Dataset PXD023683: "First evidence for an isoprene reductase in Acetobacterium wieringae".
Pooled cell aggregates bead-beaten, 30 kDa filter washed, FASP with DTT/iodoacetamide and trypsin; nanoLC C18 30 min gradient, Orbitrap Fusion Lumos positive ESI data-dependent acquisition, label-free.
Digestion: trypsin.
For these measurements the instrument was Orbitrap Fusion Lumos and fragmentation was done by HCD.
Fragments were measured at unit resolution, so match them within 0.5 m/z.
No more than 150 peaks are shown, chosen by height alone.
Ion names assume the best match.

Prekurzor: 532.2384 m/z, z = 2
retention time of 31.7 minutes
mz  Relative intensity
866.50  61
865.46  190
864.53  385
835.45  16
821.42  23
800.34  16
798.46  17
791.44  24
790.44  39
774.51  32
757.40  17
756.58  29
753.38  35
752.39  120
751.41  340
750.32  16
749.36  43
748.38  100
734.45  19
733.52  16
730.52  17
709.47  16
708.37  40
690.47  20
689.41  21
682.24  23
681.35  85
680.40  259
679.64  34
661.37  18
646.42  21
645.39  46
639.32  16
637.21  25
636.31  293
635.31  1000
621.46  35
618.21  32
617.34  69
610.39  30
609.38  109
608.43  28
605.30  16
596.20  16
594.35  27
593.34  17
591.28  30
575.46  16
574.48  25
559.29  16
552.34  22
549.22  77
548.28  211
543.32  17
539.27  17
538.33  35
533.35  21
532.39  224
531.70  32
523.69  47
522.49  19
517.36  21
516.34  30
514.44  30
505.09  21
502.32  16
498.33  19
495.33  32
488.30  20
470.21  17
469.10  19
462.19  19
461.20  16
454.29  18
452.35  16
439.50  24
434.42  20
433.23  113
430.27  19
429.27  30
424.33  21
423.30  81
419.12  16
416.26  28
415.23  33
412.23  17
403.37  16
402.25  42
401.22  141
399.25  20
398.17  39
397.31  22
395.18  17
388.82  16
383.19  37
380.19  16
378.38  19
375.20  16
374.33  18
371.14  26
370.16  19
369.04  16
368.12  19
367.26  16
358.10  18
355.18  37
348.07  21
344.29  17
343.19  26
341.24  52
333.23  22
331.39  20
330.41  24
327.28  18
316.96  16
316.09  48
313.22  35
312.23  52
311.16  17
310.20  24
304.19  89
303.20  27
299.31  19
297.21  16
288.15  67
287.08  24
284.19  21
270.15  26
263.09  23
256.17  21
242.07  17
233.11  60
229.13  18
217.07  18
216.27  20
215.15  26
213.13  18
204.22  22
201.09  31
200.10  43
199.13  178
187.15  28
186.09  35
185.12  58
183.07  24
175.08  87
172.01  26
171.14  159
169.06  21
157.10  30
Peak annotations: y1-18 157.10, b2 169.06, y1 175.08, a3 288.15, y2 304.19, b3 316.09, a4 401.22, y3-18 415.23, b4 429.27, y3 433.23, y3 isotope 434.42, b5 516.34, y4 548.28, y4 isotope 549.22, y5 635.31, y5 isotope 636.31, y6 748.38, y6 isotope 749.36
Proposed peptides:
#1 [Gln->pyro-Glu]-QGFISDEER - 0.99
Modifications: cyclisation to pyroglutamate on the N-terminus; Formula: C45H66N12O18; Monoisotopic mass: 1062.4618 Da; Precursor error: +0.4 ppm; Share of listed intensity explained: 32%; Precursor neutral mass: 1062.462 Da; Order not fixed by the main ion series: Q1-G2